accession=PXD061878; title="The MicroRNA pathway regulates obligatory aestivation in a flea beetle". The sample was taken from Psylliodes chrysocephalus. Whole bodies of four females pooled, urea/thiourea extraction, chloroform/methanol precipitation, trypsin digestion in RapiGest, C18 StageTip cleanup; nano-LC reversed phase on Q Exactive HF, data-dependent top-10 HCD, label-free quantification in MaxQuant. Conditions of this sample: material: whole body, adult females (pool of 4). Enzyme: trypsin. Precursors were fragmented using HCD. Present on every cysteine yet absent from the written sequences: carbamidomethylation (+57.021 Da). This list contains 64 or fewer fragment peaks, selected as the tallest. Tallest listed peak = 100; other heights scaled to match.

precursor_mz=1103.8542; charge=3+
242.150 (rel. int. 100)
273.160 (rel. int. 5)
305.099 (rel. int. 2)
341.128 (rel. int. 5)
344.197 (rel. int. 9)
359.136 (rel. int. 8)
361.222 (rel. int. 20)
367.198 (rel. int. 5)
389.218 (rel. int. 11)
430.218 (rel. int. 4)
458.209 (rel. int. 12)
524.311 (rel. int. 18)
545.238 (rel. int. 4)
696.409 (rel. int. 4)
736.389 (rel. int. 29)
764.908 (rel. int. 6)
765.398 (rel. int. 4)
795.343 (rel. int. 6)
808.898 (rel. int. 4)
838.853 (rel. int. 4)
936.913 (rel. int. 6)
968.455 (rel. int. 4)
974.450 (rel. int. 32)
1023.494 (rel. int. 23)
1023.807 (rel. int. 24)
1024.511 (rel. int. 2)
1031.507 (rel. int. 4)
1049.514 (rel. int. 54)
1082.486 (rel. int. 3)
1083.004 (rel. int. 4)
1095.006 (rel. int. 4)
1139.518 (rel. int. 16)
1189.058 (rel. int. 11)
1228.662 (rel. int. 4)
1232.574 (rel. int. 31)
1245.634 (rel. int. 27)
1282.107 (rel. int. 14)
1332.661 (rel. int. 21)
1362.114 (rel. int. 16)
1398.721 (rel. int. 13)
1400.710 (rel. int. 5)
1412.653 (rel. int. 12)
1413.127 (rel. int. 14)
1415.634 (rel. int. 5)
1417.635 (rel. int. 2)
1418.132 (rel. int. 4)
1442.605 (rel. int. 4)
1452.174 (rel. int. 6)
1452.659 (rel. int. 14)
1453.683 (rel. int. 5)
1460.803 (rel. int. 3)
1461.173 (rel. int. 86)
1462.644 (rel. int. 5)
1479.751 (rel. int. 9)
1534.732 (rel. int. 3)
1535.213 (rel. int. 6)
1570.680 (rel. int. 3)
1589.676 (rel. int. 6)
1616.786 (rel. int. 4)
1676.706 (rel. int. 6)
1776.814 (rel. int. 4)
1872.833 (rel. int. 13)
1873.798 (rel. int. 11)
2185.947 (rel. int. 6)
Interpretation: GIAFPTCVSVNNCICHFSPVPSEPDYTLK
Chance of being right: 0.99
Modified residues: only the fixed ones
Calculated monoisotopic mass: 3308.5304 Da
Mass error: +3.1 ppm
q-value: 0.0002
From protein: Peptidase M24 domain-containing protein (PSYICH_LOCUS6878, A0A9P0GDS9)
Residues: 73-101
Assigned peaks: 242.150 -> b3 | 341.128 -> internal PTC-18 | 359.136 -> internal PTC | 361.222 -> a4 | 389.218 -> b4 | 458.209 -> internal PTCV | 524.311 -> y4 | 545.238 -> internal PTCVS | 736.389 -> y6 | 808.898 -> y14(2+) | 1031.507 -> y9-18 | 1049.514 -> y9 | 1082.486 -> y18(2+) | 1139.518 -> y19(2+) | 1189.058 -> y20(2+) | 1232.574 -> y21(2+) | 1245.634 -> y11 | 1282.107 -> y22(2+) | 1332.661 -> y12 | 1362.114 -> y23(2+) | 1412.653 -> y24(2+) | 1452.174 -> y25-18(2+) | 1452.659 -> y25-17(2+) | 1461.173 -> y25(2+) | 1479.751 -> y13 | 1616.786 -> y14 | 1676.706 -> b15-17 | 1776.814 -> y15